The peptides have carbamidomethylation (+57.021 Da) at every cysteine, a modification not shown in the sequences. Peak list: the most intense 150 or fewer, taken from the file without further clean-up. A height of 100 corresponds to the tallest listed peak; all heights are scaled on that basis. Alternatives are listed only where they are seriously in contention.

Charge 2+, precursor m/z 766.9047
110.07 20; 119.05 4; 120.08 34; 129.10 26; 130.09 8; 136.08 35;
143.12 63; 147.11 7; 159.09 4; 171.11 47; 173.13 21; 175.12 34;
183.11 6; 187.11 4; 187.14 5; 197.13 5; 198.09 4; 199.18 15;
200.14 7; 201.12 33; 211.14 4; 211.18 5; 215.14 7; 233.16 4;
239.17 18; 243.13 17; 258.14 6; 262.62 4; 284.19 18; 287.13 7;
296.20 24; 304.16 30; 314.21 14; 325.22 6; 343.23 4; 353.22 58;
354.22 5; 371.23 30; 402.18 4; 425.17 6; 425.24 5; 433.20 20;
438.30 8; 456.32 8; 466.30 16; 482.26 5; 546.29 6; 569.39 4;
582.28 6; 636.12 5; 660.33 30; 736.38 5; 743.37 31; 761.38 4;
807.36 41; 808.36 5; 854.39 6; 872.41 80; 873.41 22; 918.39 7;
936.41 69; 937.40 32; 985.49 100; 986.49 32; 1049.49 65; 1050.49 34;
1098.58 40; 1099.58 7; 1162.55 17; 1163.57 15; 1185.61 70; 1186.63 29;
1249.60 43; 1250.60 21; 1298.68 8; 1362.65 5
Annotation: 175.12 y1 +R, 304.16 y2 +E, 433.20 y3 +E, 546.29 y4 +L, 660.33 y5 +N, 807.36 y6 +M[+15.9949], 936.41 y7 +E, 1049.49 y8 +L, 1249.60 y10 +SL, 171.11 b2 +GI, 284.19 b3 +L, 371.23 b4 +S, 287.13 y2-NH3, 743.37 y6-CH4SO, 872.41 y7-CH4SO, 918.39 y7-H2O, 985.49 y8-CH4SO, 1098.58 y9-CH4SO, 1185.61 y10-CH4SO, 1298.68 y11-CH4SO, 353.22 b4-H2O, 466.30 b5-H2O, 143.12 a2, 343.23 a4, 173.13 int(LS-CO), 183.11 int(LS-H2O), 201.12 int(LS), 215.14 int(LE-CO), 243.13 int(LE), 296.20 int(ILS-H2O), 314.21 int(ILS), 354.22 b4-H2O isotope, 808.36 y6 isotope, 873.41 y7-CH4SO isotope, 986.49 y8-CH4SO isotope, 1050.49 y8 isotope, 1099.58 y9-CH4SO isotope, 1250.60 y10 isotope
Likeliest peptide: GILSLLEM[+15.9949]NLEER
Confidence: high, 99%
PTMs: oxidation on M8
Elemental formula: C65H113N17O23S
Precursor error: +2.1 ppm
Intensity explained: 75%
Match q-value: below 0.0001
Order not shown by the fragments: G1-I2

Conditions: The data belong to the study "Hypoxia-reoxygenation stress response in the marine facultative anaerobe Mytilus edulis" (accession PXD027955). Organism(s): Mytilus edulis. Experimental condition: material: digestive gland mitochondria; extract: phosphoprotein enrichment; treatment: hypoxia-reoxygenation (10 min anoxia, 15 min reoxygenation). The proteins had been digested by trypsin. Acquisition was done on Q Exactive.